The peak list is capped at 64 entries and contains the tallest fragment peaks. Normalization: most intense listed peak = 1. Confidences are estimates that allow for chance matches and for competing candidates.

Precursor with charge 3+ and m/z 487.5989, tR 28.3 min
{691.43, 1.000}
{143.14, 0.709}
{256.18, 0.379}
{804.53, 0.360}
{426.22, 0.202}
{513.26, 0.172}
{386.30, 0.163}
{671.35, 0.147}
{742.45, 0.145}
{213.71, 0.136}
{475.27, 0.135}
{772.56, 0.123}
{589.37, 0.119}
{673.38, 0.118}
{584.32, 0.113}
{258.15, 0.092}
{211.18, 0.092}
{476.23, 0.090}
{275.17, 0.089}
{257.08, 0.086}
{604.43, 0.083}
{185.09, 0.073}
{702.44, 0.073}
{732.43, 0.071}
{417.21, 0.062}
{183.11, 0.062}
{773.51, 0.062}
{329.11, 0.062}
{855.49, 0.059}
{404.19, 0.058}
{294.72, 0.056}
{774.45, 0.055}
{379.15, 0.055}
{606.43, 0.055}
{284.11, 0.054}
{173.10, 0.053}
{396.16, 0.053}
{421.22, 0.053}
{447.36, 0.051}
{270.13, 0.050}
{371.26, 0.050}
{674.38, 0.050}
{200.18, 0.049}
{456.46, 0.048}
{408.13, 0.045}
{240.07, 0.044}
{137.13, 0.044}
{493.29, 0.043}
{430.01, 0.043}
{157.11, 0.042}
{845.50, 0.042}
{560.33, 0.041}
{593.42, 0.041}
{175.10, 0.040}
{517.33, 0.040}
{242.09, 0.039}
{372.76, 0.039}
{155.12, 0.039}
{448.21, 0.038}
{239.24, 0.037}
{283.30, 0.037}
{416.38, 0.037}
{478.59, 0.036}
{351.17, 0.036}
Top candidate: QVQHILASASPSGR[+10.0083]
Estimated confidence: very high
Close rivals: none
Elemental formula: C55[13C]6H103N17[15N]4O20
Mass error: -1.5 ppm
Share of listed intensity explained: 39%
Bonds covered: 10 of 13
Protein: Protein transport protein Sec31A (SEC31A, O94979)
Location: 179-192
Residues the ladder does not order: Q1-H4
Assignments:
y1: 185.09
y2: 242.09
y3: 329.11
y4: 426.22
y4++: 213.71
y5: 513.26
y6: 584.32
y7: 671.35
y8: 742.45
y9: 855.49
b4: 493.29
b5: 606.43
b2-NH3: 211.18
b5-NH3: 589.37
b6-NH3: 702.44
a2: 200.18
a6: 691.43

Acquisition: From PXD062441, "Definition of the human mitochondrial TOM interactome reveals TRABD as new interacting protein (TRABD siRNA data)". Taxon: Homo sapiens. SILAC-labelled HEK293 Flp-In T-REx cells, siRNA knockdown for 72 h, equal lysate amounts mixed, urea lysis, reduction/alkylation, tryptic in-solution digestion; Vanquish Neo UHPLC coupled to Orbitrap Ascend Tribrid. Conditions of this sample: strain: HEK293 Flp-In T-REx; material: whole cell lysate; medium: SILAC DMEM high glucose with 10% dialyzed FBS; time: 72 h after siRNA transfection; silac mix: TRABD siRNA versus non-targeting siRNA. Proteins were digested with trypsin. Acquisition: HCD on Orbitrap Ascend. Expect fragment mass errors of up to 0.5 m/z.